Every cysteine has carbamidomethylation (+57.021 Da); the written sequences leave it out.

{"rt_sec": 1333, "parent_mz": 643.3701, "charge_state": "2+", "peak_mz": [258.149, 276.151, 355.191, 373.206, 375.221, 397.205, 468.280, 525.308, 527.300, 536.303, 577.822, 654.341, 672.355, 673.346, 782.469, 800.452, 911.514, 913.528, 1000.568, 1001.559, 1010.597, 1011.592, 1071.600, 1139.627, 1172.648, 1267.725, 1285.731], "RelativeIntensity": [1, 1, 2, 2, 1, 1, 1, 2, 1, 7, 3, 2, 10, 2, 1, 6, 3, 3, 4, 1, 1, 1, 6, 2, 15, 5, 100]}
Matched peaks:
m/z 1285.731: precursor
m/z 1172.648: y11
m/z 672.355: y6
m/z 536.303: y10++
m/z 800.452: y7
m/z 1071.600: y10
m/z 1000.568: y9
m/z 913.528: y8
m/z 577.822: y11-H2O++
m/z 911.514: b9
m/z 373.206: b4
m/z 1139.627: b11
m/z 654.341: y6-H2O
m/z 355.191: b4-H2O
m/z 468.280: b5-H2O
m/z 527.300: y10-H2O++
m/z 375.221: y3
m/z 397.205: int PAEV
m/z 782.469: b8
m/z 258.149: y2-H2O
m/z 276.151: y2
m/z 1010.597: b10
Hits:
1. ITASLKPAEVEK 99%
Precursor mass error: -2.5 ppm
Backbone bonds with an ion: 10 of 11
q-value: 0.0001
Protein: Large ribosomal subunit protein uL13 (rplM, A0A0H3C7X8)
Protein's organism: Caulobacter vibrioides
Precursor neutral mass: 1284.726 Da
Order not shown by the fragments: P7-A8

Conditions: Species sampled: Caulobacter vibrioides NA1000. Recorded for this sample: strain: NA1000; medium: PYE. Digest: trypsin. Mass spectrometer: timsTOF Pro.